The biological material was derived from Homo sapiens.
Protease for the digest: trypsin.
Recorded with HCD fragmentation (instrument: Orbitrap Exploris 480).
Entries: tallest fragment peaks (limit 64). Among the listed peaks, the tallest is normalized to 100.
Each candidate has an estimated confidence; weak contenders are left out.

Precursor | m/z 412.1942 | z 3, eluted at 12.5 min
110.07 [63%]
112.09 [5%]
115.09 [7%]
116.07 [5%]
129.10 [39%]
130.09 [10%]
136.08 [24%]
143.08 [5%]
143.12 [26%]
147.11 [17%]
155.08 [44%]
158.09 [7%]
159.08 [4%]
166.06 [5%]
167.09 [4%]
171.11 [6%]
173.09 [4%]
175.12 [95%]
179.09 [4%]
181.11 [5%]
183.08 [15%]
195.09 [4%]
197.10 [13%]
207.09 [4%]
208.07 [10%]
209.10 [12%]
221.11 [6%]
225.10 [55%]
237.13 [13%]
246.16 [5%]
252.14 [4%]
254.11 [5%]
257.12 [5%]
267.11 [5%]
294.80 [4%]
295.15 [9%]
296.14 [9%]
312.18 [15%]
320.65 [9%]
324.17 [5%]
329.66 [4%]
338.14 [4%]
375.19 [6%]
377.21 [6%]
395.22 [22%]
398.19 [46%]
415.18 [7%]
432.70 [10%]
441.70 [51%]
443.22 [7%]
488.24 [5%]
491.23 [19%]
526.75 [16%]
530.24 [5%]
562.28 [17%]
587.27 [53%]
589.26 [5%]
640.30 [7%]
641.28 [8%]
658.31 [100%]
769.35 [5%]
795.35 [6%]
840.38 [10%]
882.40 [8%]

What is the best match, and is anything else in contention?
[-18.0106]-EAAVSHAGSMHR
Assignment confidence: strong, 90%

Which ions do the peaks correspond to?
658.31,y6
175.12,y1
110.07,imm H
225.10,internal SH
587.27,y5
441.70,y8 2+
398.19,y7 2+
155.08,a2
143.12,internal AV-CO
491.23,y9 2+
562.28,y11 2+
526.75,y10 2+
183.08,b2
312.18,y2
197.10,internal SH-CO
209.10,internal HA
432.70,y8-H2O 2+
295.15,y2-NH3
320.65,y6-H2O 2+
641.28,y6-NH3
882.40,y8
443.22,y3
115.09,internal AA-CO
640.30,y6-H2O
158.09,y1-NH3
171.11,internal AV
143.08,internal AA
530.24,y4
254.11,b3
324.17,internal VSH
112.09,imm R-NH3
181.11,internal HA-CO
207.09,internal SH-H2O
329.66,y6 2+

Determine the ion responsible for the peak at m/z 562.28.
The annotation at m/z 562.28 is y11 2+, which stands for the last 11 residues (AAVSHAGSMHR), charge 2+.

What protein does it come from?
Nck-associated protein 1 (NCKAP1, Q9Y2A7), residues 329 to 340.

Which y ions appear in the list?
y1, y2, y3, y4, y5, y6, y7, y8, y9, y10 and y11.